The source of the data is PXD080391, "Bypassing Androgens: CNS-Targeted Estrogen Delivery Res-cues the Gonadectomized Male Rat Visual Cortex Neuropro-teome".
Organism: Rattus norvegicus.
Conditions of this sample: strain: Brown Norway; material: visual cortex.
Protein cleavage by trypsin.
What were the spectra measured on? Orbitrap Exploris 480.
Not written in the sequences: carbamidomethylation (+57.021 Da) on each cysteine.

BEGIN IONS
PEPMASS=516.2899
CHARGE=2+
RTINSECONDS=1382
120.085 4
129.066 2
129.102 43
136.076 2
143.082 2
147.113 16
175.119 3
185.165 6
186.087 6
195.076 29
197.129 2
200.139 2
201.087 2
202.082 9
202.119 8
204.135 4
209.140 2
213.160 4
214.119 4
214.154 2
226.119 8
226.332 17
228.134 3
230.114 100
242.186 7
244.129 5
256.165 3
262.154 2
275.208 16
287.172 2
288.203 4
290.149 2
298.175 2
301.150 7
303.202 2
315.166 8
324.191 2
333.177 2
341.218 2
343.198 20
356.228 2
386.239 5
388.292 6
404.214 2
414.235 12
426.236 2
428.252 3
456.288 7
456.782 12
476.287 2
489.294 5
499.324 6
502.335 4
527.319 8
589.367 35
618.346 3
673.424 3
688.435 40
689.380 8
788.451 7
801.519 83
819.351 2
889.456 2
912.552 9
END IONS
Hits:
#1 DKVATLAEGK (prob. 0.98)
Modified residues: none
Precursor error: -0.6 ppm
Bonds covered: 7 of 9
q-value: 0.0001
Neutral mass: 1030.565 Da
Labelled peaks: y1 147.113, y2 204.135, y3 333.177, y4 404.214, y6 618.346, y7 689.380, y8 788.451, b2 244.129, b3 343.198, b4 414.235, y1-H2O 129.102, y3-H2O 315.166, b2-H2O 226.119, a4 386.239
Another precursor seems to contribute: TQLVSNLKK, charge 2, m/z 515.82; its peaks: b2 230.114, y2 275.208, y3 388.292, y4 502.335, y5 589.367, y6 688.435, y7 801.519